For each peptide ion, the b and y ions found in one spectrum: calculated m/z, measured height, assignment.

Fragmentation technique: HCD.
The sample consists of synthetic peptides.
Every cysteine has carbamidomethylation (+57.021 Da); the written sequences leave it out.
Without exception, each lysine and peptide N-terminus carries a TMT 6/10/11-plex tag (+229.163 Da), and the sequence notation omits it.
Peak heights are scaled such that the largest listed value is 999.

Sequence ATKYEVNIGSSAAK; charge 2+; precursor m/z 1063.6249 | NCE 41
- 301.207,460 b1
- 376.276,999 y1
- 402.255,300 b2
- 447.313,549 y2
- 518.350,320 y3
- 605.382,250 y4
- 632.869,260 b7++
- 689.411,80 b8++
- 692.414,220 y5
- 749.435,679 y6
- 759.513,529 b3
- 862.520,230 y7
- 863.001,70 y12++
- 922.576,370 b4
- 976.562,270 y8
- 1051.619,729 b5
- 1075.631,150 y9
- 1150.687,220 b6
- 1204.673,100 y10
- 1264.730,519 b7

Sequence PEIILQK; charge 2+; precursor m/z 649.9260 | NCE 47
- 327.223,20 b1
- 376.276,260 y1
- 456.266,999 b2
- 504.334,130 y2
- 569.350,380 b3
- 617.418,110 y3
- 682.434,150 b4
- 730.502,40 y4
- 795.518,30 b5
- 843.586,10 y5

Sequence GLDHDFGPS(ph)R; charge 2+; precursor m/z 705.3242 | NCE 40
- 175.119,390 y1
- 287.192,190 b1
- 384.198,280 b5++
- 400.276,170 b2
- 486.243,80 b7++
- 515.303,999 b3
- 652.362,140 b4
- 767.389,639 b5
- 914.457,60 b6
- 971.478,90 b7

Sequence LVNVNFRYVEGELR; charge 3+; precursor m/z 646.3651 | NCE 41
- 175.119,999 y1
- 288.203,809 y2
- 343.254,310 b1
- 442.323,210 b2
- 474.267,250 y4
- 536.827,140 b7++
- 556.366,460 b3
- 603.310,150 y5
- 618.359,70 b8++
- 655.434,180 b4
- 667.893,60 b9++
- 691.365,20 y11++
- 702.378,130 y6
- 732.414,100 b10++
- 748.386,50 y12++
- 760.925,110 b11++
- 769.477,190 b5
- 797.920,90 y13++
- 825.446,210 b12++
- 865.441,210 y7
- 881.988,50 b13++
- 916.545,70 b6

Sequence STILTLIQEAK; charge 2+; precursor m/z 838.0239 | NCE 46
- 317.202,490 b1
- 376.276,330 y1
- 418.250,999 b2
- 447.313,310 y2
- 531.334,739 b3
- 576.355,140 y3
- 644.418,559 b4
- 704.414,130 y4
- 745.466,450 b5
- 817.498,80 y5
- 858.550,120 b6
- 930.582,30 y6
- 971.634,40 b7
- 1031.630,30 y7
- 1099.692,10 b8
- 1144.714,10 y8

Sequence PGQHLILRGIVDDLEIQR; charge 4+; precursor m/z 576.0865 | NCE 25
- 325.185,599 b4++
- 381.727,400 b5++
- 416.262,200 y3
- 510.310,200 b12+++
- 512.303,200 b3
- 545.304,599 y4
- 548.653,599 b13+++
- 597.348,200 y15+++
- 713.904,200 y12++
- 770.446,999 y13++
- 822.475,599 b13++
- 826.988,599 y14++

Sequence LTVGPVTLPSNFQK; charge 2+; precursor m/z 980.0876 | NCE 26
- 343.254,340 b1
- 376.276,340 y1
- 444.302,350 b2
- 504.334,100 y2
- 543.370,699 b3
- 600.392,470 b4
- 651.403,70 y3
- 680.395,30 y10++
- 697.445,20 b5
- 708.906,40 y11++
- 758.440,20 y12++
- 765.446,40 y4
- 796.513,200 b6
- 808.964,60 y13++
- 897.561,240 b7
- 949.530,999 y6
- 1010.645,500 b8
- 1062.615,170 y7
- 1163.662,200 y8
- 1194.729,10 b10
- 1262.731,20 y9
- 1308.772,30 b11
- 1359.783,310 y10
- 1416.805,519 y11
- 1455.841,30 b12
- 1515.873,130 y12
- 1583.899,60 b13
- 1616.921,150 y13

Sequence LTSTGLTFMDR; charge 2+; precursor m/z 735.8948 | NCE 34
- 175.119,999 y1
- 290.146,50 y2
- 343.254,440 b1
- 421.186,40 y3
- 444.302,180 b2
- 531.334,110 b3
- 568.255,40 y4
- 632.382,80 b4
- 669.302,50 y5
- 689.403,170 b5
- 782.387,30 y6
- 802.487,220 b6
- 839.408,100 y7
- 903.535,240 b7
- 940.456,90 y8
- 1027.488,170 y9
- 1050.603,110 b8
- 1128.535,410 y10
- 1181.644,50 b9
- 1296.671,390 b10